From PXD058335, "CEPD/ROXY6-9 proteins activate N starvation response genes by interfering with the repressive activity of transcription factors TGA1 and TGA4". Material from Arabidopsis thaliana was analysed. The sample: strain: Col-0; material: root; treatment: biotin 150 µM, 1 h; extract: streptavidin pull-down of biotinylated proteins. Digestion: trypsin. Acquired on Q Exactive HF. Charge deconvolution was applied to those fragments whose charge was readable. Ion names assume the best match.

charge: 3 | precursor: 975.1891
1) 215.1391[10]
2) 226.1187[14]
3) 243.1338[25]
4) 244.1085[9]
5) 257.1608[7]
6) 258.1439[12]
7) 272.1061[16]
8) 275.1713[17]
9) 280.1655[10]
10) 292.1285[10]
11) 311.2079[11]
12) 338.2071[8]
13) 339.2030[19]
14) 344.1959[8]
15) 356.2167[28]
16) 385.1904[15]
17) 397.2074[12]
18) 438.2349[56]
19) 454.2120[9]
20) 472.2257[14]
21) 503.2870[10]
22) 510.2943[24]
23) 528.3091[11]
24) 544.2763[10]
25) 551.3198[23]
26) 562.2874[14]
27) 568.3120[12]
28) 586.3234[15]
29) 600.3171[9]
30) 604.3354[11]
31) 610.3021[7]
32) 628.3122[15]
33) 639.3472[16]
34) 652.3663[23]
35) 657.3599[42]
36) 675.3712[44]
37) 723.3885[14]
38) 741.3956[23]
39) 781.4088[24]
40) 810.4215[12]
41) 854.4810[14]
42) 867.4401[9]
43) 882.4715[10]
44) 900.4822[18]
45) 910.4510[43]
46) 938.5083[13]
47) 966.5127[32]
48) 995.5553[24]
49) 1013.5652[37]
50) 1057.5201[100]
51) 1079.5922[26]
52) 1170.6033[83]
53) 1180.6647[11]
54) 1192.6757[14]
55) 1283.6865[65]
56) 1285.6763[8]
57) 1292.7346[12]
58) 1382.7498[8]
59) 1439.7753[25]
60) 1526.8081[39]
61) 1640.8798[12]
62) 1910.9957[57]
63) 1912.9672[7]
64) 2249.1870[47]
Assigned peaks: 275.1713 [y2 +QK], 438.2349 [y3 +Y], 551.3198 [y4 +L], 652.3663 [y5 +T], 781.4088 [y6 +E], 910.4510 [y7 +E], 1057.5201 [y8 +F], 1170.6033 [y9 +L], 1283.6865 [y10 +I], 1382.7498 [y11 +V], 1439.7753 [y12 +G], 1526.8081 [y13 +S], 1910.9957 [y16 +PC[Propionamide]L], 2249.1870 [y20], 243.1338 [b2 +EL], 356.2167 [b3 +L], 503.2870 [b4 +F], 604.3354 [b5 +T], 675.3712 [b6 +A], 900.4822 [b9 +PGA], 1013.5652 [b10 +L], 1640.8798 [b16], 257.1608 [y2-H2O], 258.1439 [y2-NH3], 338.2071 [b3-H2O], 586.3234 [b5-H2O], 657.3599 [b6-H2O], 882.4715 [b9-H2O], 995.5553 [b10-H2O], 215.1391 [a2], 226.1187 [int APG], 272.1061 [int PC[Propionamide]], 292.1285 [int YQ], 339.2030 [int PGAL], 385.1904 [int LPC[Propionamide]], 472.2257 [int PC[Propionamide]LS], 610.3021 [int PGALPC[Propionamide]], 628.3122 [int PC[Propionamide]LSGV]
Candidates: {"ELLFTAPGALPC[Propionamide]LSGVILFEETLYQK": "70%"}
Observed mass: 2922.545 Da